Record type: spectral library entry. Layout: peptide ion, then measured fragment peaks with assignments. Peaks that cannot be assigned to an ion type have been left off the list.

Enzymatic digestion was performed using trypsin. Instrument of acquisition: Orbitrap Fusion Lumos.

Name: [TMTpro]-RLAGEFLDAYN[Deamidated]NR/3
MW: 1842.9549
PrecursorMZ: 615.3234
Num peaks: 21
272.135 20 y2-NH3
289.161 100 y2
305.214 6 tag ion
416.255 14 b5++
489.787 7 b6++
567.249 5 y4
603.843 71 b8++
638.289 47 y5
639.362 29 b9++
685.430 7 b4-NH3
720.895 7 b10++
753.315 22 y6
778.405 40 b11++
814.473 15 b5-NH3
866.398 8 y7
961.542 6 b6-NH3
1013.467 11 y8
1199.534 6 y10
1206.681 6 b8
1270.570 6 y11
1383.649 7 y12
Probability: 0.99

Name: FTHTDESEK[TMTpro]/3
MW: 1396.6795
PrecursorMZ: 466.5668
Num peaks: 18
110.071 18 immonium H
120.081 19 immonium F
217.082 11 internal-TD
239.114 21 internal-TH
281.680 8 y2-H2O++
305.215 18 tag ion
354.140 10 internal-HTD
366.152 6 b6++
386.182 12 b3
451.320 100 y1
455.190 11 internal-THTD
562.350 14 y2-H2O
580.363 16 y2
584.243 9 b5-H2O
602.258 17 b5
667.392 8 y3
731.302 11 b6
800.323 7 b7-H2O
Probability: 0.99

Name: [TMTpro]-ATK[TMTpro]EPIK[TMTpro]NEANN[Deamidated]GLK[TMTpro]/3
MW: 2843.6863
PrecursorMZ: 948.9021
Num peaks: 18
305.215 12 tag ion
376.254 12 b1
451.319 23 y1
519.829 8 b4++
621.426 100 y3
736.452 25 y4
798.965 7 y9++
841.049 11 b7++
850.494 10 y5
898.069 7 b8++
921.535 12 y6
943.228 31 prec-NH3+++
962.593 17 b9++
1038.645 30 b4
1050.580 6 y7
1055.132 17 b11++
1112.642 43 b12++
1248.782 8 b6
Probability: 0.99

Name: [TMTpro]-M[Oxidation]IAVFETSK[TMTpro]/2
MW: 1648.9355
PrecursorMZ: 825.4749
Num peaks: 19
305.214 64 tag ion
451.319 92 y1
452.250 75 b1
501.336 38 b2-CH4SO
538.350 71 y2
565.334 45 b2
572.373 94 b3-CH4SO
636.370 52 b3
639.398 89 y3
671.441 100 b4-CH4SO
735.436 47 b4
768.438 43 y4
793.475 79 prec-CH4SO++
915.510 99 y5
916.512 100 y5 13C
947.554 32 b6-CH4SO
1014.578 33 y6
1015.583 35 y6 13C
1085.610 25 y7
Probability: 0.99

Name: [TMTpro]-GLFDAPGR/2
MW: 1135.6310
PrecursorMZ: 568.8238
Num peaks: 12
305.214 8 tag ion
312.166 12 y3-NH3
329.193 11 y3
362.237 5 b1
382.219 3 y4-H2O
383.204 6 y4-NH3
400.229 100 y4
475.320 6 b2
622.389 4 b3
737.415 41 b4
775.411 3 y7
808.452 10 b5
Probability: 0.98